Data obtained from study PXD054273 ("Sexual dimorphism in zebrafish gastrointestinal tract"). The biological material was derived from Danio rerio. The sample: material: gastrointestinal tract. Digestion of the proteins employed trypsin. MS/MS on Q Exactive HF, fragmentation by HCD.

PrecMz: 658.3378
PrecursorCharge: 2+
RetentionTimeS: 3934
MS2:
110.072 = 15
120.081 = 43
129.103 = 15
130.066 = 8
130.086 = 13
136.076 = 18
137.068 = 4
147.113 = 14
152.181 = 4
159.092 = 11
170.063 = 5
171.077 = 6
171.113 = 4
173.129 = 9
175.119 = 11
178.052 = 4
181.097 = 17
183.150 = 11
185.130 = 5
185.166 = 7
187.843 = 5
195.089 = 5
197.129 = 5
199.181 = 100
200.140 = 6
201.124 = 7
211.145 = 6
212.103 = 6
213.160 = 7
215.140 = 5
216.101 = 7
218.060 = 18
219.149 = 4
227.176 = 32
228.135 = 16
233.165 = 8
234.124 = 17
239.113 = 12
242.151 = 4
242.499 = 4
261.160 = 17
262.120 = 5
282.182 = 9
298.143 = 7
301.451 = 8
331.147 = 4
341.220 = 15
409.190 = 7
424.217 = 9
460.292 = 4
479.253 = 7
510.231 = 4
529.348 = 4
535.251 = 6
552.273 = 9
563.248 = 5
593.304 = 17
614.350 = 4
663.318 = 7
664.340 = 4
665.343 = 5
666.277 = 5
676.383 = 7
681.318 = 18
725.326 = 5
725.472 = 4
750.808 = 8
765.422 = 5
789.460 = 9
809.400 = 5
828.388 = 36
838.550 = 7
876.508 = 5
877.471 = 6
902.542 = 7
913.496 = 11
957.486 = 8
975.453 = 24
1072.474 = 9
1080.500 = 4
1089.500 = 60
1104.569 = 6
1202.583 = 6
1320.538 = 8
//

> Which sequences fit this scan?
IINFFEQNYK (0.99)

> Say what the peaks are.
147.113 y1+ +K
424.217 y3+ +NY
552.273 y4+ +Q
681.318 y5+ +E
828.388 y6+ +F
975.453 y7+ +F
1089.500 y8+ +N
1202.583 y9+ +I
227.176 b2+ +II
341.220 b3+ +N
129.103 y1-H2O+
130.086 y1-NH3+
535.251 y4-NH3+
663.318 y5-H2O+
1072.474 y8-NH3+
199.181 a2+
200.140 int(IN-CO)
228.135 int(IN)
234.124 int(NF-CO)
262.120 int(NF)
409.190 int(NFF)
120.081 immonium F
136.076 immonium Y

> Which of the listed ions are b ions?
b2 and b3.